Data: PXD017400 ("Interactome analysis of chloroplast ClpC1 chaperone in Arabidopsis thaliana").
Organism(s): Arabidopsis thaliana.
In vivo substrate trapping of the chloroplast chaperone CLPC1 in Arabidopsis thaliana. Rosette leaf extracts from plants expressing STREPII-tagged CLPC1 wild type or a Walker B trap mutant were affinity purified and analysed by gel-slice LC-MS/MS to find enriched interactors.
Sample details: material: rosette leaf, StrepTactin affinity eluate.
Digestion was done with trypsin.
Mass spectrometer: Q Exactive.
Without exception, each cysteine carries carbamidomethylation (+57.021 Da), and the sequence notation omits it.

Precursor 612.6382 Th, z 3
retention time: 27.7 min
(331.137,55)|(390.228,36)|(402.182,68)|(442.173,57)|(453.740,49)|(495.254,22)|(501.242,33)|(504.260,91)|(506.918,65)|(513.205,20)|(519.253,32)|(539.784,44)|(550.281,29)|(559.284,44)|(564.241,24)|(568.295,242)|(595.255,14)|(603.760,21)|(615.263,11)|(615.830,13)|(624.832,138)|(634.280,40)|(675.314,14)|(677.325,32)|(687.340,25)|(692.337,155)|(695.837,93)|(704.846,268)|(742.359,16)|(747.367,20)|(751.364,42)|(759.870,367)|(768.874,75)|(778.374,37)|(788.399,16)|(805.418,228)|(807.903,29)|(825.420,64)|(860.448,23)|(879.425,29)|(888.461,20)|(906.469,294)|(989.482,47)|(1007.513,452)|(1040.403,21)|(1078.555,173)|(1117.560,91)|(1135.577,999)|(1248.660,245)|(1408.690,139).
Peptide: GELQCIGATTLD[-18.0106]EYRK
Assignment confidence: less likely
Next best: GELQCIGATTID[-18.0106]EYRK [less likely]; GELQCIGATTLDE[-18.0106]YRK [less likely]
Precursor neutral mass: 1834.893 Da
Marked peaks under the best match: 1135.577 [y10], 1007.513 [y8], 759.870 [y13-18^2], 906.469 [y7], 704.846 [y12^2], 1248.660 [y11], 568.295 [y10^2], 805.418 [y6], 1078.555 [y9], 692.337 [y5], 1408.690 [y12], 624.832 [y11^2], 695.837 [y12-18^2], 504.260 [y8^2], 1117.560 [y10-18], 768.874 [y13^2], 402.182 [int LQC], 825.420 [y14^2], 453.740 [y7^2], 539.784 [y9^2], 559.284 [y10-18^2], 495.254 [y8-18^2], 888.461 [y7-18], 788.399 [y6-17], 675.314 [y5-17], 615.830 [y11-18^2]